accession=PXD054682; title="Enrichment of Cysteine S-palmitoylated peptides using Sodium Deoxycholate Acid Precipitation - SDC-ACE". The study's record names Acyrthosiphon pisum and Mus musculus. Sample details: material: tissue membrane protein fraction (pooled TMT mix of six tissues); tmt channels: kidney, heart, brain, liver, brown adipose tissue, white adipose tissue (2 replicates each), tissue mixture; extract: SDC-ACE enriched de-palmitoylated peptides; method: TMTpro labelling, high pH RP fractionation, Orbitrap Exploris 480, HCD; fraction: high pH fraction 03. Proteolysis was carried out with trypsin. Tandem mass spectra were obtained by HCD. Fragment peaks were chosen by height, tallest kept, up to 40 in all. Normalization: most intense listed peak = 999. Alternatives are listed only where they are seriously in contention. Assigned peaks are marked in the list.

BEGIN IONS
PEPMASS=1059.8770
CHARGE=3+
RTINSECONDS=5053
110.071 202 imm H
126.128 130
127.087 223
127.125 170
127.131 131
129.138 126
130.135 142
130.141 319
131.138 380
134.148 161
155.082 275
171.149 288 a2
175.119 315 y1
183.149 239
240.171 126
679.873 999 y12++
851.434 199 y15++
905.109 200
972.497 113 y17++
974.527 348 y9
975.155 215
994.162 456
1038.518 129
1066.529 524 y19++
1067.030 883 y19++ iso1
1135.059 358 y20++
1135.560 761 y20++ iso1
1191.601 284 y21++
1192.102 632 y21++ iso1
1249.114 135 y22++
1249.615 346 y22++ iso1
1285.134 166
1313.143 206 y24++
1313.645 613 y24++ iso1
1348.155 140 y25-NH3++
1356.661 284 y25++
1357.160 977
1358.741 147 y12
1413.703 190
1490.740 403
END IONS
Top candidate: VVGPISGADLHGMLEMPDLRDGSNVIVTER (90%)
Modifications: none; Molecular formula: C135H225N39O45S2; Theoretical neutral mass: 3176.5958 Da; Share of listed intensity explained: 60%; Bond coverage: 11 of 29; Precursor neutral mass: 3176.609 Da